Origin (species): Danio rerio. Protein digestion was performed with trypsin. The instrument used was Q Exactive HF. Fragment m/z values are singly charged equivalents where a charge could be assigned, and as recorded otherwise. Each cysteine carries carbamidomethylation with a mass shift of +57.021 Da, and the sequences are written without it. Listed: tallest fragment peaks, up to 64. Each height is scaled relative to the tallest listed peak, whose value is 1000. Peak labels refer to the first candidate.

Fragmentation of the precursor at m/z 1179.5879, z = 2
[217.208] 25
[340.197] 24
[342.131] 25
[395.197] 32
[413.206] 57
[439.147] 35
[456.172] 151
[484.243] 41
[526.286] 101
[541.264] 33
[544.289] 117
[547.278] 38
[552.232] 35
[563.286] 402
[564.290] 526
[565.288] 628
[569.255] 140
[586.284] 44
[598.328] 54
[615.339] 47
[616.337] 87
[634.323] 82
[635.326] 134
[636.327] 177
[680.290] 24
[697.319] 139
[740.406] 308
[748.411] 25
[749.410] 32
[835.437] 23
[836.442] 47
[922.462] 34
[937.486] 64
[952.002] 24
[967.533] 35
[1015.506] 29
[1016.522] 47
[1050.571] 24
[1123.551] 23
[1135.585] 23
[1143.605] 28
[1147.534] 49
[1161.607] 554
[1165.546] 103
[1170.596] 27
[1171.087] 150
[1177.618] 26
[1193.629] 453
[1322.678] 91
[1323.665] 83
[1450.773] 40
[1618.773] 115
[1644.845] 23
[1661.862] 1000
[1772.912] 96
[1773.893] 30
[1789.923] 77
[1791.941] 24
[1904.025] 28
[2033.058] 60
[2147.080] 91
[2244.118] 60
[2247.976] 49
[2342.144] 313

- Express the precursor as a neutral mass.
  Result 2357.161 Da; calc: (m/z − 1.00728) × 2.

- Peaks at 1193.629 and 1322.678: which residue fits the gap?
  The spacing comes out at 129.049. That corresponds to glutamate (E), residue mass 129.043.

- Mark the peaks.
  340.197 [int. PNK], 342.131 [int. PDE], 439.147 [b4-NH3], 456.172 [b4], 484.243 [int. KEPE], 541.264 [a5], 544.289 [y5], 552.232 [b5-NH3], 569.255 [b5], 680.290 [b6-NH3], 697.319 [b6], 740.406 [y7], 952.002 [y17++], 967.533 [y9], 1016.522 [y18++], 1147.534 [b10-H2O], 1165.546 [b10], 1170.596 [parent-H2O++], 1171.087 [parent-NH3++], 1193.629 [y11], 1322.678 [y12], 1450.773 [y13], 1618.773 [b14], 1644.845 [y15-NH3], 1661.862 [y15], 1772.912 [y16-NH3], 1789.923 [y16], 2147.080 [y19], 2244.118 [y20]

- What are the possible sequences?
  NPDEIQPNKEPENIPVGTNPR [secure]

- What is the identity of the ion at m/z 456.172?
  The identity of the m/z 456.172 peak is b4: the first 4 residues (NPDE), charge 1+.

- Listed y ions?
  y5, y7, y9, y11, y12, y13, y15, y16, y17, y18, y19 and y20.

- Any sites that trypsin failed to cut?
  missed=1; after K9.

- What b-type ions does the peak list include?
  b4, b5, b6, b10 and b14.